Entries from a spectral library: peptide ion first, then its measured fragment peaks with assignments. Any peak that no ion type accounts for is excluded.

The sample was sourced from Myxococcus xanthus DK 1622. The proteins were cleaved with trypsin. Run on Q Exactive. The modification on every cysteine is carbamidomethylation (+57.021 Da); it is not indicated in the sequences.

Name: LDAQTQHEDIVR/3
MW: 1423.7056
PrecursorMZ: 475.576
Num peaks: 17
101.072 44 imm Q
110.072 67 imm H
158.092 24 y1-NH3
175.119 100 y1
201.123 56 a2
229.118 57 b2
384.703 25 y6^2
387.271 36 y3
499.255 27 y8^2
502.297 20 y4
554.774 33 y9-NH3^2
598.807 42 y10^2
631.341 49 y5
656.322 46 y11^2
768.399 62 y6
896.460 19 y7
997.506 30 y8
P(correct): 0.99